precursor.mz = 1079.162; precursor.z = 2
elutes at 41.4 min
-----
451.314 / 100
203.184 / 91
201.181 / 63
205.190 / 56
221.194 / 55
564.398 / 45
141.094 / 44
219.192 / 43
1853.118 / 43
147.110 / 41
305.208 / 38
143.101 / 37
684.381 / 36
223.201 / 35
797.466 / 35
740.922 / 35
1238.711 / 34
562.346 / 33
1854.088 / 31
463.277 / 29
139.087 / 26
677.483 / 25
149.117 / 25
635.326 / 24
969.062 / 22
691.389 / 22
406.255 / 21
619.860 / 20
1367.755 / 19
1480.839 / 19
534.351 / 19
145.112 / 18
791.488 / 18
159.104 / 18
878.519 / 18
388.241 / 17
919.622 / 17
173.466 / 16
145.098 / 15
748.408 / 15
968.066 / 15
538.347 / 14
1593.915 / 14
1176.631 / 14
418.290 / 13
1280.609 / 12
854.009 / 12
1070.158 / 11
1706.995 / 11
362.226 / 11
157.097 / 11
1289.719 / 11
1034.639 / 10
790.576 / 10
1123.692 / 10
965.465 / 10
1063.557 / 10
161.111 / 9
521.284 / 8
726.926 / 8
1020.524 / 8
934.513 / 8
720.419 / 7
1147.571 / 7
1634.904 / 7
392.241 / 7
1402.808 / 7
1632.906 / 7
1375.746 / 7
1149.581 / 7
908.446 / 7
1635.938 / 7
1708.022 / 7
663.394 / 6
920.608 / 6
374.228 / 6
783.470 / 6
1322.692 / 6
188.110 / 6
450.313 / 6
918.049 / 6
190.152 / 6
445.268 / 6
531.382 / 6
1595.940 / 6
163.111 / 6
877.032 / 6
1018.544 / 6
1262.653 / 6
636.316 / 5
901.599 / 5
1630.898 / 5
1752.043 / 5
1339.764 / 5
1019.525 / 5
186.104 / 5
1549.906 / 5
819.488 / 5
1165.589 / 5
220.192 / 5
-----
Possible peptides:
1. (itraq8)-TGVEK(itraq8)DEIILK(itraq8) - 0.99
Modified residues: an iTRAQ 8-plex tag on the N-terminus, an iTRAQ 8-plex tag on K5 and an iTRAQ 8-plex tag on K11; Molecular formula: C76[13C]21H169N22[15N]3O28; Bonds covered: 10 of 10; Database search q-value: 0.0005; Residues the ladder does not order: none
Fragment matches: 406.255 (b1), 445.268 (b2-H2O), 451.314 (y1), 463.277 (b2), 534.351 (a3), 562.346 (b3), 564.398 (y2), 619.860 (b6++), 663.394 (a4), 677.483 (y3), 684.381 (b7++), 691.389 (b4), 740.922 (b8++), 790.576 (y4), 797.466 (b9++), 854.009 (b10++), 901.599 (y5-H2O), 919.622 (y5), 1034.639 (y6), 1070.158 (precursor-H2O++), 1123.692 (b5), 1238.711 (b6), 1339.764 (a7), 1367.755 (b7), 1480.839 (b8), 1593.915 (b9), 1706.995 (b10), 1752.043 (y10)

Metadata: Organism: Sus scrofa domesticus. Recorded for this sample: run type: fraction series; strain: Duroc x Landrace x Large White crossbred; material: longissimus dorsi skeletal muscle; multiplexed diets: control (1.31% lysine), lysine deficiency (0.83% lysine), lysine rescue, pooled reference; fraction: 10. Proteins were cut into peptides with trypsin. For these measurements the instrument was Orbitrap Fusion and fragmentation was done by HCD.